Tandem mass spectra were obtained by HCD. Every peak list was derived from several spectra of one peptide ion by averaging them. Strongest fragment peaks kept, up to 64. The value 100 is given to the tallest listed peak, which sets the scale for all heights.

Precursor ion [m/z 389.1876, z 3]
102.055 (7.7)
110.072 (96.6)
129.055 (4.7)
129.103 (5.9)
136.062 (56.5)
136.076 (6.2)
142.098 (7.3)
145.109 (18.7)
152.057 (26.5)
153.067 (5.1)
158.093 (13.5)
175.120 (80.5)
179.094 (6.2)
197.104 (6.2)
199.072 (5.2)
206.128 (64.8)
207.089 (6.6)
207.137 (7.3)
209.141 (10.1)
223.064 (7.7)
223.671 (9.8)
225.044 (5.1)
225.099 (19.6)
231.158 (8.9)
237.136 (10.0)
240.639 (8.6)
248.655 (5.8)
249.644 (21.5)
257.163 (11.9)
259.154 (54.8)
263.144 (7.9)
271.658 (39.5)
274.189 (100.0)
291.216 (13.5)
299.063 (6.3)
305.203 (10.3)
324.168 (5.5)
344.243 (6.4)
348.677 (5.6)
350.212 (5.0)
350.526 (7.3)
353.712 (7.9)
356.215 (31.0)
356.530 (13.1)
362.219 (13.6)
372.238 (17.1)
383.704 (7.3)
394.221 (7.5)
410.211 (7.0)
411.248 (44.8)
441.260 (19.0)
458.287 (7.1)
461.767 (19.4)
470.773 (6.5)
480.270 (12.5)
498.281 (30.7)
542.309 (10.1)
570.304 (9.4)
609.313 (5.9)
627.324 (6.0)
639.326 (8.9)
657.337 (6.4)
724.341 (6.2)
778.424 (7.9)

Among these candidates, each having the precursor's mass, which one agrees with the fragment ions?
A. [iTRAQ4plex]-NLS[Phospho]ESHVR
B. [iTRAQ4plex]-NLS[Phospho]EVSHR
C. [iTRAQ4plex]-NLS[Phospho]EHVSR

Result: A, [iTRAQ4plex]-NLS[Phospho]ESHVR.

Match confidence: near certain
Assigned peaks:
ion	m/z
immonium E	102.055
immonium H	110.072
whole tag	145.109
y1-NH3	158.093
y1	175.120
int SH-CO	197.104
y3^2+	206.128
int SH-H2O	207.089
int HV-CO	209.141
int SH	225.099
a1	231.158
int HV	237.136
y4-H2O^2+	240.639
y4^2+	249.644
y2-NH3	257.163
b1	259.154
y2	274.189
int SHV	324.168
a2	344.243
y6-H3PO4^2+	348.677
p-H3PO4^3+	356.530
b2	372.238
y3-NH3	394.221
y3	411.248
b3-H3PO4	441.260
y4-H2O	480.270
y4	498.281
b4-H3PO4	570.304
y5-H2O	609.313
y5	627.324
b5-H3PO4	657.337